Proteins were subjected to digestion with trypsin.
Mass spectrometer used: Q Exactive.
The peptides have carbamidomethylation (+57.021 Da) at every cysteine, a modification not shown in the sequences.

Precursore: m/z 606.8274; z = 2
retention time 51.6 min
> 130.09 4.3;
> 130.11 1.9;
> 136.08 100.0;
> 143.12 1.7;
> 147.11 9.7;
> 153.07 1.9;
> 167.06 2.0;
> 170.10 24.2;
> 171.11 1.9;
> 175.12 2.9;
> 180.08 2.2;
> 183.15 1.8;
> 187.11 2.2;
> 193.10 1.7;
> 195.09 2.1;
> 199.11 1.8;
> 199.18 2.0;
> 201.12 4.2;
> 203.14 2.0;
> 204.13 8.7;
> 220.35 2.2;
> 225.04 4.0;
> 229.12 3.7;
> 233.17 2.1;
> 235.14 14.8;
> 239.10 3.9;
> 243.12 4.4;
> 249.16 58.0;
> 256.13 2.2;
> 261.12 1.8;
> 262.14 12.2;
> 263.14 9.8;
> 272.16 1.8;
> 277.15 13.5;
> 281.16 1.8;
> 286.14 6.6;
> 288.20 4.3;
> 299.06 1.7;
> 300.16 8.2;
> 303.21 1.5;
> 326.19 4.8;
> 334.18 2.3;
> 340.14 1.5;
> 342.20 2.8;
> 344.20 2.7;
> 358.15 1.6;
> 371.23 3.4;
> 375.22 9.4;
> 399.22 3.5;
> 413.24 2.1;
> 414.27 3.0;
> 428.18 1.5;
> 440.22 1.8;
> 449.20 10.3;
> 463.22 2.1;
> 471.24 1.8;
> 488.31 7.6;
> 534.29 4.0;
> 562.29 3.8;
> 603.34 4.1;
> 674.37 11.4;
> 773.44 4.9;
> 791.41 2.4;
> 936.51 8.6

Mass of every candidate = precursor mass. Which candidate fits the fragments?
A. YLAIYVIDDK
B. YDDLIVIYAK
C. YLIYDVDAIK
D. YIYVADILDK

Final answer: D, YIYVADILDK. Looking at matched b and y ions, we get 4 for A, 1 for B, 3 for C and 10 for D.

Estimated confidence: firm, 99%
Peak identities: 147.11 [y(1)], 262.14 [y(2)], 375.22 [y(3)], 488.31 [y(4)], 603.34 [y(5)], 674.37 [y(6)], 773.44 [y(7)], 936.51 [y(8)], 277.15 [b(2)], 440.22 [b(3)], 130.09 [y(1)-NH3], 249.16 [a(2)], 143.12 [int. VA-CO], 171.11 [int. VA], 201.12 [int. DI-CO], 229.12 [int. DI], 235.14 [int. YV-CO], 263.14 [int. YV], 286.14 [int. VAD], 300.16 [int. ADI], 334.18 [int. YVA], 342.20 [int. DIL], 399.22 [int. VADI], 413.24 [int. ADIL], 449.20 [int. YVAD], 136.08 [immonium Y]